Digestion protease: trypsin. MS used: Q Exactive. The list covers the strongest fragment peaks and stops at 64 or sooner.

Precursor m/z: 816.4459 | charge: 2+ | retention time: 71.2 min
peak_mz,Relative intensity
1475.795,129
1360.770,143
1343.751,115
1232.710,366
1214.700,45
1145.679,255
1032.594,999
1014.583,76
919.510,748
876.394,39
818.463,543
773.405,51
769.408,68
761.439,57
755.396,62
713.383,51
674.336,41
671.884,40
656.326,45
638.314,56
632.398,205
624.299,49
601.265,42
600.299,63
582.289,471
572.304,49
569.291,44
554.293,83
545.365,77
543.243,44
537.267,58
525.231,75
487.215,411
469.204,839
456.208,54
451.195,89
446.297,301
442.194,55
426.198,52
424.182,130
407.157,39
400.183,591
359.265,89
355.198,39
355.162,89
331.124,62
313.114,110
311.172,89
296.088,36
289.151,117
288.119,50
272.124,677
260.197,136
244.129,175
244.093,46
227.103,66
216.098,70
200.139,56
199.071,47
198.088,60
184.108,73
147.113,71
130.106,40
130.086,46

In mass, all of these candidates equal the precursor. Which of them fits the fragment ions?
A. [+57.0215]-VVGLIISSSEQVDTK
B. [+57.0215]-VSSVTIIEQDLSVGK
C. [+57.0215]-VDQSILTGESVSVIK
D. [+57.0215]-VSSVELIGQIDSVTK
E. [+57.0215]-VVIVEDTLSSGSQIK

Option C: [+57.0215]-VDQSILTGESVSVIK.

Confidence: good
Assigned peaks:
147.113  y1
260.197  y2
359.265  y3
446.297  y4
545.365  y5
632.398  y6
761.439  y7
818.463  y8
919.510  y9
1032.594  y10
1145.679  y11
1232.710  y12
1360.770  y13
1475.795  y14
272.124  b2
400.183  b3
487.215  b4
600.299  b5
713.383  b6
130.086  y1-NH3
1014.583  y10-H2O
1214.700  y12-H2O
1343.751  y13-NH3
671.884  y13-H2O^2+
469.204  b4-H2O
582.289  b5-H2O
244.129  a2
572.304  a5
198.088  internal QS-H2O
216.098  internal QS
244.093  internal DQ
288.119  internal TGE
313.114  internal DQS-H2O
331.124  internal DQS